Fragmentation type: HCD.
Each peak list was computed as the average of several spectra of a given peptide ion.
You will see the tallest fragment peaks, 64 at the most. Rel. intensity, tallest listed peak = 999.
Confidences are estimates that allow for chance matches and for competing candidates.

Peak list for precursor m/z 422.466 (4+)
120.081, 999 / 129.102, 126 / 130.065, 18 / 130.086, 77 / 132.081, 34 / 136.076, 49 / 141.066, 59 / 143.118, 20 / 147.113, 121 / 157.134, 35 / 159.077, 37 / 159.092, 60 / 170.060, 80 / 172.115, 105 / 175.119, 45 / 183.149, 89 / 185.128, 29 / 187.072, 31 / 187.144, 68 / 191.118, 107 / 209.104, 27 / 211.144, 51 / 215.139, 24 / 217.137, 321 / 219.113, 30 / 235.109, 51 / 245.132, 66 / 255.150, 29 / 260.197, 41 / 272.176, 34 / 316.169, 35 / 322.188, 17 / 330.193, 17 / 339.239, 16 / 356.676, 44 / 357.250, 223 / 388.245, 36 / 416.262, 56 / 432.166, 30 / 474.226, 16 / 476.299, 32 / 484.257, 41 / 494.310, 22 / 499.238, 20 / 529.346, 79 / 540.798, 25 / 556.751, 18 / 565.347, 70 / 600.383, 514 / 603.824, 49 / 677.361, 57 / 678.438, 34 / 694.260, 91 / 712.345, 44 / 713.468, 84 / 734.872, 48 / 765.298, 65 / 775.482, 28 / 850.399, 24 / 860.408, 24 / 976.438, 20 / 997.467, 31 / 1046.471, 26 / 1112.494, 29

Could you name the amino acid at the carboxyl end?
Lysine [K].

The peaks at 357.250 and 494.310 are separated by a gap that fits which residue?
Measured gap 137.060 versus residue mass 137.059: a match to histidine (H).

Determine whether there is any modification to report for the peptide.
Yes, report carbamidomethylation on C5.

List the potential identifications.
FADFC(+57.02)RDPLAHPLK [0.99]

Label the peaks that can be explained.
imm(F) (120.081) | y1-H2O (129.102) | y1-NH3 (130.086) | y1 (147.113) | LA-CO internal (157.134) | AD-CO internal (159.077) | PL-CO internal (183.149) | LA internal (185.128) | AD internal (187.072) | a2 (191.118) | AH internal (209.104) | PL internal (211.144) | b2 (219.113) | y2 (260.197) | LAH internal (322.188) | y3-H2O (339.239) | y3 (357.250) | y7^2+ (388.245) | C(+57.02)RD internal (432.166) | y4-H2O (476.299) | y4 (494.310) | y5 (565.347) | y10^2+ (603.824) | y11^2+ (677.361) | y12^2+ (734.872) | y7 (775.482)

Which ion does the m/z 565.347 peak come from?
Ion y5 is the peak at m/z 565.347: the last 5 residues (AHPLK), charge 1+.

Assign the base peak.
The annotation at m/z 120.081 is imm(F), which stands for the immonium ion of phenylalanine.

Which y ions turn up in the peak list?
y1, y2, y3, y4, y5, y7, y10, y11 and y12.